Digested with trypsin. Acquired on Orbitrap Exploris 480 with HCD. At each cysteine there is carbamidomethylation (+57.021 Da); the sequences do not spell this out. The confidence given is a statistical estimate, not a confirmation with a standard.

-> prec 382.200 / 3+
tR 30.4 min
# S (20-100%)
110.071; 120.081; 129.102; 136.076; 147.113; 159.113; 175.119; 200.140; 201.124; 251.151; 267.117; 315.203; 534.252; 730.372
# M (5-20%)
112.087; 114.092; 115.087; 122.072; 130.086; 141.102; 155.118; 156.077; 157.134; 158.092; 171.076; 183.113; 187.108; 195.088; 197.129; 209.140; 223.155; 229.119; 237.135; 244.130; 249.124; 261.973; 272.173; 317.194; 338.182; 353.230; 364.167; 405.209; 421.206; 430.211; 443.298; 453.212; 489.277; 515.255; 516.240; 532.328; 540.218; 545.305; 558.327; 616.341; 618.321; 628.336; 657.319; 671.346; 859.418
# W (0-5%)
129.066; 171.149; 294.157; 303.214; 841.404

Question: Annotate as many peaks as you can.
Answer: 129.102 = y1-H2O; 130.086 = y1-NH3; 147.113 = y1; 159.113 = a2; 187.108 = b2; 200.140 = y2-H2O; 201.124 = y2-NH3; 315.203 = y3; 421.206 = y8-H2O(2+); 430.211 = y8(2+); 443.298 = y4; 558.327 = y5; 730.372 = y7; 841.404 = y8-H2O; 859.418 = y8

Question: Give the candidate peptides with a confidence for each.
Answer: SVVEGDDKPAK, 99%

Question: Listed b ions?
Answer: b2.

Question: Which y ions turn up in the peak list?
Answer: y1, y3, y4, y5, y7 and y8.

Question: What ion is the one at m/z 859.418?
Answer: Ion y8 is the peak at m/z 859.418: the last 8 residues (EGDDKPAK), charge 1+.

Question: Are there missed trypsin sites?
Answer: No.